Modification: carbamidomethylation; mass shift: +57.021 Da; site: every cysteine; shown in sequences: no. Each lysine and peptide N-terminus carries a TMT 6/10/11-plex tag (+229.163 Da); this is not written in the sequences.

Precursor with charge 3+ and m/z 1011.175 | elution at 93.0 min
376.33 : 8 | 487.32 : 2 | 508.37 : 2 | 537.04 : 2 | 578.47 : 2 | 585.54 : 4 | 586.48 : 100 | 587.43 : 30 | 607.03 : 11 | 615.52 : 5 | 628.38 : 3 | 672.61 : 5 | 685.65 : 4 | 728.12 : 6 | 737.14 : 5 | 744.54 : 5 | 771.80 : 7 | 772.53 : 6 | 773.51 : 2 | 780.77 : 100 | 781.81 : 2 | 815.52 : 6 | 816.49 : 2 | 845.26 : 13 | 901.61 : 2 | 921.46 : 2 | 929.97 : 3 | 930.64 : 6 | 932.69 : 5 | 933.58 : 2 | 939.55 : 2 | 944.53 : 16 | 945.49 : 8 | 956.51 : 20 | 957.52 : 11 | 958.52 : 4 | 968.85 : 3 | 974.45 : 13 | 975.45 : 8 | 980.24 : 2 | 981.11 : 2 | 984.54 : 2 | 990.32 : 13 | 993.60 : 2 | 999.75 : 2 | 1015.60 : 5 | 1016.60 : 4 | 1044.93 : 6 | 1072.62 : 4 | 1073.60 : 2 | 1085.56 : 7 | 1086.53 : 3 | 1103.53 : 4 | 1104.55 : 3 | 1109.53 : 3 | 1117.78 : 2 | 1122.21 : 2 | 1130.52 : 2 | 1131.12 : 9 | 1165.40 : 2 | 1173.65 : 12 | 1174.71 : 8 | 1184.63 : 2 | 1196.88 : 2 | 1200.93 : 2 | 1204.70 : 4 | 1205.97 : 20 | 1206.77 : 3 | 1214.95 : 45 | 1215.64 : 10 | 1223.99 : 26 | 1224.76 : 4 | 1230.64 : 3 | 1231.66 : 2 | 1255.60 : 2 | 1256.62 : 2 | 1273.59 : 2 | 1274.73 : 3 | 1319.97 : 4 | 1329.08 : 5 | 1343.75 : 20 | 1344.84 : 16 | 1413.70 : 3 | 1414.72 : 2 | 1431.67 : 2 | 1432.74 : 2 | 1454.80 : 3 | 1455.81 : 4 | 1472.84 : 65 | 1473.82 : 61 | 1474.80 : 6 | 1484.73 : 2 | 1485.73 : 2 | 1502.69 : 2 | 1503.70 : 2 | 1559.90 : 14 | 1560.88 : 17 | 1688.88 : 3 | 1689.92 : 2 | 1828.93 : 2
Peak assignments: 376.33 (y1) | 586.48 (y3) | 685.65 (y4) | 772.53 (y5) | 932.69 (y6) | 1117.78 (y8) | 1204.70 (y9) | 1559.90 (y13) | 780.77 (y13++) | 1688.88 (y14) | 845.26 (y14++) | 929.97 (y16++) | 487.32 (b3) | 615.52 (b4) | 744.54 (b5) | 815.52 (b6) | 944.53 (b7) | 1015.60 (b8) | 1072.62 (b9) | 1173.65 (b10) | 1230.64 (b11) | 1343.75 (b12) | 1472.84 (b13) | 737.14 (b13++) | 1130.52 (b21++) | 1223.99 (b23++) | 1454.80 (b13-H2O) | 1214.95 (b23-H2O++) | 587.43 (y3 13C) | 773.51 (y5 13C) | 816.49 (b6 13C) | 933.58 (y6 13C) | 945.49 (b7 13C) | 1016.60 (b8 13C) | 1073.60 (b9 13C) | 1174.71 (b10 13C) | 1231.66 (b11 13C) | 1344.84 (b12 13C) | 1473.82 (b13 13C) | 1560.88 (y13 13C) | 1689.92 (y14 13C)
Leading candidate: DAAQEAEAGTGLEPGSNSGQCSVPLK
Confidence: secure
PTMs: only the fixed ones
Elemental formula: C120[13C]8H209N33[15N]2O47S
Calculated monoisotopic mass: 3030.4970 Da
Intensity explained: 71%
Cleavages seen: 18 of 25
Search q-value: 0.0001
Protein: Aprataxin (APTX, Q7Z2E3)
Residues: 141-166
Protein's organism: Homo sapiens
Precursor neutral mass: 3030.503 Da
Order taken from the database: D1-A3, P14-N17, G19-Q20, P24-L25

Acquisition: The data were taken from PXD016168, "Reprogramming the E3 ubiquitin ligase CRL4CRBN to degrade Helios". Sample origin: Homo sapiens. Enzyme used for proteolysis: trypsin. These are CID spectra acquired on Orbitrap Fusion Lumos. Low-resolution MS/MS; allow 0.5 m/z on fragment masses.